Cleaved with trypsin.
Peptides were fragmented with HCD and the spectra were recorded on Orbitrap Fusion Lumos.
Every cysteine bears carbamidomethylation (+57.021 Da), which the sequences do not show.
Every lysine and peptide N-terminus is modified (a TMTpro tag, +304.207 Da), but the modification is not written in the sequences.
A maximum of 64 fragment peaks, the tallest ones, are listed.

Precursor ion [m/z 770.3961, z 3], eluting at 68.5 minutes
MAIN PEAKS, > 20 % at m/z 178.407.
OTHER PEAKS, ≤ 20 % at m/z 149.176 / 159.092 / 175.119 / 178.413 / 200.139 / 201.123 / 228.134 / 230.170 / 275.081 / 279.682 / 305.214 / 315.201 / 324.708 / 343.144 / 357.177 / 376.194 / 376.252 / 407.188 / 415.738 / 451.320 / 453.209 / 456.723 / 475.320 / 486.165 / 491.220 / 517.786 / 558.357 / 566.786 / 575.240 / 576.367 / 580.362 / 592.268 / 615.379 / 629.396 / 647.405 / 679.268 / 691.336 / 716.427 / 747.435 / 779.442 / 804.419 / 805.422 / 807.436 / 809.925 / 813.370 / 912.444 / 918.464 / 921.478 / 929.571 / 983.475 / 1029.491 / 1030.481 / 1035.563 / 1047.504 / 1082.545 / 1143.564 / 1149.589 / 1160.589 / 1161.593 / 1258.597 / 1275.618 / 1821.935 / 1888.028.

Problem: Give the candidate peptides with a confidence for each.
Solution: AVTACNLDLENLVTDSNR 99%

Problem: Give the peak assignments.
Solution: 175.12 -> y1, 376.19 -> y3, 491.22 -> y4, 592.27 -> y5, 691.34 -> y6, 804.42 -> y7, 918.46 -> y8, 1047.50 -> y9, 1160.59 -> y10, 1275.62 -> y11, 376.25 -> b1, 475.32 -> b2, 576.37 -> b3, 647.41 -> b4, 807.44 -> b5, 921.48 -> b6, 1149.59 -> b8, 575.24 -> y5-NH3, 1029.49 -> y9-H2O, 1030.48 -> y9-NH3, 1143.56 -> y10-NH3, 1258.60 -> y11-NH3, 558.36 -> b3-H2O, 629.40 -> b4-H2O, 779.44 -> a5, 200.14 -> internal NL-CO, 201.12 -> internal VT, 228.13 -> internal NL, 275.08 -> internal CN, 357.18 -> internal LEN, 305.21 -> tag ion

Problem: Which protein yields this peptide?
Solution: Coatomer subunit gamma-1 (COPG1, Q9Y678), residues 321 to 338.

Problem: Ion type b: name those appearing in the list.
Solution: b1, b2, b3, b4, b5, b6 and b8.

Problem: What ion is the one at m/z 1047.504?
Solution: m/z: 1047.504 | Ion: y9 | Description: the last 9 residues (ENLVTDSNR), charge 1+